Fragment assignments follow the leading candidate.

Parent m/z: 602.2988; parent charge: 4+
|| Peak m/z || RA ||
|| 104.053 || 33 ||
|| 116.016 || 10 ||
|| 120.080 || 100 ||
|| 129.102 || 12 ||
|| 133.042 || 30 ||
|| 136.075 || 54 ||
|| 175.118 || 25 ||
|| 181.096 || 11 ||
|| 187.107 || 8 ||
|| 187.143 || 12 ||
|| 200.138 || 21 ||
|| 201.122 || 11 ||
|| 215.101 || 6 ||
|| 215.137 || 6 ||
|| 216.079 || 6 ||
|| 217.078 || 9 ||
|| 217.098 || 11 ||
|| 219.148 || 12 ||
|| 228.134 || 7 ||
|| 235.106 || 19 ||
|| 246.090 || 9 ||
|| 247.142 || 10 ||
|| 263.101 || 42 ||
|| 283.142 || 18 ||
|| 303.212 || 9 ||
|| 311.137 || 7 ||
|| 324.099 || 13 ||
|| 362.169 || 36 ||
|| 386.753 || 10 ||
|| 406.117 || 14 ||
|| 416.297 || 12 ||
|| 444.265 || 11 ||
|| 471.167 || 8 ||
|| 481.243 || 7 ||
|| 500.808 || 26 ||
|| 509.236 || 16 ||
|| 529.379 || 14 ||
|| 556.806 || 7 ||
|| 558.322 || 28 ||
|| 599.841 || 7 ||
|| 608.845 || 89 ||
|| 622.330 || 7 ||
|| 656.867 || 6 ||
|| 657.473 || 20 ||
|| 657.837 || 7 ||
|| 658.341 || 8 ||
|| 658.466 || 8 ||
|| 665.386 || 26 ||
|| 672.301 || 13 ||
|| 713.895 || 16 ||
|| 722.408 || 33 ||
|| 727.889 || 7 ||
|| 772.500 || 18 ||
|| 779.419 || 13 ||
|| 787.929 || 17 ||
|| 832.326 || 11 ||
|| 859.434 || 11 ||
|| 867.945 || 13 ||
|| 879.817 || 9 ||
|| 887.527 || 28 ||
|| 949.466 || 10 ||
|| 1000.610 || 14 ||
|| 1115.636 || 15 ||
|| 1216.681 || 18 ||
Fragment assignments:
* 104.053 = imm(M)
* 120.080 = imm(F)
* 133.042 = imm(C(cam))
* 136.075 = imm(Y)
* 175.118 = y1
* 187.107 = internal DV-CO
* 187.143 = internal IT-CO
* 200.138 = y3-NH3²⁺
* 215.101 = internal DV
* 215.137 = internal IT
* 219.148 = internal VF-CO
* 228.134 = internal NI
* 235.106 = a2
* 246.090 = internal MN
* 247.142 = internal VF
* 263.101 = b2
* 283.142 = internal FY-CO
* 303.212 = y2
* 311.137 = internal FY
* 324.099 = internal YC[Carbamidomethyl]
* 362.169 = b3
* 386.753 = y6²⁺
* 406.117 = internal C[Carbamidomethyl]MN
* 416.297 = y3
* 444.265 = y7²⁺
* 471.167 = internal FYC[Carbamidomethyl]
* 481.243 = a4
* 500.808 = y8²⁺
* 509.236 = b4
* 529.379 = y4
* 558.322 = y9²⁺
* 599.841 = y10-H2O²⁺
* 608.845 = y10²⁺
* 656.867 = y11-NH3²⁺
* 657.473 = y5
* 665.386 = y11²⁺
* 672.301 = b5
* 713.895 = y12-NH3²⁺
* 722.408 = y12²⁺
* 772.500 = y6
* 779.419 = y13-NH3²⁺
* 787.929 = y13²⁺
* 832.326 = b6
* 859.434 = y14-NH3²⁺
* 867.945 = y14²⁺
* 887.527 = y7
* 949.466 = y15²⁺
* 1000.610 = y8
* 1115.636 = y9
* 1216.681 = y10
Assignment: FDVFYC[Carbamidomethyl]MNITDIDDKIIKR (very strong)
Modifications: carbamidomethylation on C6; Elemental formula: C108H168N26O32S2; From protein: Cysteine--tRNA ligase, cytoplasmic (CARS1, P49589); Residues: 87-105; Protein's organism: Homo sapiens; Neutral mass: 2405.166 Da; Residues the ladder does not order: F1-D2

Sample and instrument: Origin (species): Homo sapiens. Experimental condition: extract: whole proteome; method: triplex SILAC (light/medium/heavy), basic reversed-phase fractionation, Q Exactive; silac mix: light lenalidomide 1 uM, medium lenalidomide 10 uM, heavy DMSO; fraction: 22. Proteins were subjected to digestion with trypsin. Fragmentation mode: HCD.